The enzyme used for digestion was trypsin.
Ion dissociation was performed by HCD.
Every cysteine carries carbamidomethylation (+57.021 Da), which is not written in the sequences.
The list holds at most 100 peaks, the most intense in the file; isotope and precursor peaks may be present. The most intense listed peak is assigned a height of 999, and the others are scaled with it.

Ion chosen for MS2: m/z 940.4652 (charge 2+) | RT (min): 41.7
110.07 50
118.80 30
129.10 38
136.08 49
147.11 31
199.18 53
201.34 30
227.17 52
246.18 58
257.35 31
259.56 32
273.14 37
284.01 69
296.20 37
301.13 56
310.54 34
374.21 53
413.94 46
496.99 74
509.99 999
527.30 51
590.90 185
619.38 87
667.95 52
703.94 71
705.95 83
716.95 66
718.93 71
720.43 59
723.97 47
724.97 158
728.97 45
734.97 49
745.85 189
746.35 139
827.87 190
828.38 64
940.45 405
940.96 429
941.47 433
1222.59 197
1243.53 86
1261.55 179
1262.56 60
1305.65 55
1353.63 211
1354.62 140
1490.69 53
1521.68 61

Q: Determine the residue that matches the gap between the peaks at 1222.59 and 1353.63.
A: Between the peaks lies a gap of 131.04, matching methionine (M), for which the residue mass is 131.04.

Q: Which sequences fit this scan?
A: {"IIYHMDEEETPYLVK": 0.99}

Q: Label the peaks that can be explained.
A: 110.07: Imm-H; 129.10: y1-H2O; 136.08: Imm-Y; 147.11: y1; 199.18: a2; 227.17: b2; 246.18: y2; 374.21: PYL internal; 527.30: b4; 619.38: y5; 720.43: y6; 745.85: y12++; 746.35: y12++ isotope; 1222.59: y10; 1243.53: b10-H2O; 1261.55: b10; 1262.56: b10 isotope; 1353.63: y11; 1490.69: y12; 1521.68: b12

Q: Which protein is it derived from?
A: Putative segment polarity protein dishevelled homolog DVL1P1 (DVL1P1, P54792), residues 6 to 20 (shared; other genes: 1).